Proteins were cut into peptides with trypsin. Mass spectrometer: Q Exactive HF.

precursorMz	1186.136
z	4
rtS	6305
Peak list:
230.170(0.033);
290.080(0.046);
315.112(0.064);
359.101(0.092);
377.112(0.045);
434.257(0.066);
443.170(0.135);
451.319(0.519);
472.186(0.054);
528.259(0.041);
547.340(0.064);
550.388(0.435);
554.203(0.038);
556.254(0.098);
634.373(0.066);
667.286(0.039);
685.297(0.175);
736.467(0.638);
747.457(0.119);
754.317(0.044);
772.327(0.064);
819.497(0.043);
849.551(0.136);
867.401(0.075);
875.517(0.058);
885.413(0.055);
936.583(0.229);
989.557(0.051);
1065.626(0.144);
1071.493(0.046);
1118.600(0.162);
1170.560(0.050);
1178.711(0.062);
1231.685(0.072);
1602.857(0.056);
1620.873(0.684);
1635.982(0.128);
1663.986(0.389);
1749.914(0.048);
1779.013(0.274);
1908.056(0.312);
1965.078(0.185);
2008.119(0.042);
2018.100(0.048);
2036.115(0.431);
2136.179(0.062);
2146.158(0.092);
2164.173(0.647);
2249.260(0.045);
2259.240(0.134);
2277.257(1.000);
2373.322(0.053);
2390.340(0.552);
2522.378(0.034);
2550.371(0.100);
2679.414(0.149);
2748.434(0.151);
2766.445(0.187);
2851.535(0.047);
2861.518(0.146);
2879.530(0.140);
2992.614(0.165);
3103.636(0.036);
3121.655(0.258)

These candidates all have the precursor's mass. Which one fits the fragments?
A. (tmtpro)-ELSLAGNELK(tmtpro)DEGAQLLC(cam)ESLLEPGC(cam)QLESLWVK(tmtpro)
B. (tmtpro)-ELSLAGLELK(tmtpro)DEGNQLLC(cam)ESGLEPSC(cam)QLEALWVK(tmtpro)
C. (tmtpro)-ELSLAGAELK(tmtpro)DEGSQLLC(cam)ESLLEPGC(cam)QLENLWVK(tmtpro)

(A)

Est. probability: 0.99
Labelled peaks: 290.080 [internal C(cam)E], 315.112 [internal PGC(cam)], 359.101 [internal C(cam)ES-H2O], 377.112 [internal C(cam)ES], 434.257 [b1], 443.170 [internal PGC(cam)Q], 451.319 [y1], 547.340 [b2], 550.388 [y2], 556.254 [internal PGC(cam)QL], 634.373 [b3], 685.297 [internal PGC(cam)QLE], 736.467 [y3], 747.457 [b4], 849.551 [y4], 875.517 [b6], 936.583 [y5], 989.557 [b7], 1065.626 [y6], 1118.600 [b8], 1178.711 [y7], 1231.685 [b9], 1602.857 [y11-H2O], 1620.873 [y11], 1635.982 [a10], 1663.986 [b10], 1749.914 [y12], 1779.013 [b11], 1908.056 [b12], 1965.078 [b13], 2008.119 [a14], 2018.100 [b14-H2O], 2036.115 [b14], 2136.179 [a15], 2146.158 [b15-H2O], 2164.173 [b15], 2249.260 [a16], 2259.240 [b16-H2O], 2277.257 [b16], 2373.322 [b17-NH3], 2390.340 [b17], 2522.378 [a18], 2550.371 [b18], 2679.414 [b19], 2748.434 [b20-H2O], 2766.445 [b20], 2851.535 [a21], 2861.518 [b21-H2O], 2879.530 [b21], 2992.614 [b22], 3103.636 [b23-H2O], 3121.655 [b23]